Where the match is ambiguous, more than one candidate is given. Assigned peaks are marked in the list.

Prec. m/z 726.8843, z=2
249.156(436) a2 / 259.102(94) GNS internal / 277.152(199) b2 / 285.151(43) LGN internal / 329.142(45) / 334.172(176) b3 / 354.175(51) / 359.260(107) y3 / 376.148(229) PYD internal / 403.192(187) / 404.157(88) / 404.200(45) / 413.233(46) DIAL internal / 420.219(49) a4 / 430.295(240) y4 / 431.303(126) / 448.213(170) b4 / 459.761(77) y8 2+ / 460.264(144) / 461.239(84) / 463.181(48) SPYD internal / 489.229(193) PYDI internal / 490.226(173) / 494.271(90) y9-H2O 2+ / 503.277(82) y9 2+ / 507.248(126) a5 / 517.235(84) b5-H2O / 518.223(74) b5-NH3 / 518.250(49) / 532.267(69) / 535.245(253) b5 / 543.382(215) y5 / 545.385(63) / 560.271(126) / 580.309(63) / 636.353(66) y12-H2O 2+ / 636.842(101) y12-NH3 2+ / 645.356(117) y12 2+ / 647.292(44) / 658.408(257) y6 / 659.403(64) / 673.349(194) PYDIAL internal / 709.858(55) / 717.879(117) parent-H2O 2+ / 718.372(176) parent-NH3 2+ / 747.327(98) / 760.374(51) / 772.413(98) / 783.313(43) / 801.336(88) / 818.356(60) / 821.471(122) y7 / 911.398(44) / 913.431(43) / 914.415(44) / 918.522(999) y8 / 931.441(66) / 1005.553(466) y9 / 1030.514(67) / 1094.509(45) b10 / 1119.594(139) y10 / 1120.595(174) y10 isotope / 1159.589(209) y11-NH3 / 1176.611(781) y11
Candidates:
- YLGNSPYDIALVK (0.99)
Modifications: none
Chemical formula: C68H105N15O20
Bond coverage: 10 of 12
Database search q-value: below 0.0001
Measured neutral mass: 1451.754 Da
Order taken from the database: L11-K13

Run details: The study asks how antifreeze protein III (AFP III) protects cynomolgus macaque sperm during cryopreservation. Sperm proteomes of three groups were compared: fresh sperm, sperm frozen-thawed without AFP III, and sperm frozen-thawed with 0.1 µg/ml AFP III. Sample conditions: organism: Macaca fascicularis; material: sperm. Proteins were subjected to digestion with trypsin. Instrument: timsTOF Pro.